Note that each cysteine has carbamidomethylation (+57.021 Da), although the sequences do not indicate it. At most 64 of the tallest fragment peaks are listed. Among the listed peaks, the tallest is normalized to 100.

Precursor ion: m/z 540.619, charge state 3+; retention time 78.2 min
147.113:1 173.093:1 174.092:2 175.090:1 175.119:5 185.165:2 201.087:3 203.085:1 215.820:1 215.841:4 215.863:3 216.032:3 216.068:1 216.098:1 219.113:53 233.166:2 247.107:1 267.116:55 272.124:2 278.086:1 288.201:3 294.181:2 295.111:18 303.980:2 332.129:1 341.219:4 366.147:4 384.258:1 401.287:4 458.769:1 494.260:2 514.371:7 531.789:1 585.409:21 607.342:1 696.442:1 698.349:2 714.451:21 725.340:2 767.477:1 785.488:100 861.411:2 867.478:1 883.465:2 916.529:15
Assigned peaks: y1 +K at 147.113, y3 +PP at 341.219, y6 +NDQ at 698.349, y7 +Y at 861.411, b2 +SQ at 216.098
Match: SQLAFVLYNDQPPK
Assignment confidence: 50%
Also possible: something else - 50%
Observed mass: 1618.835 Da

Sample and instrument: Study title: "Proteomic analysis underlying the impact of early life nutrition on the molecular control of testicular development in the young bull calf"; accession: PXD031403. The material is from Bos taurus. Sample conditions: material: testes parenchyma. The protease used was trypsin. The instrument was Q Exactive, and the fragmentation method was HCD.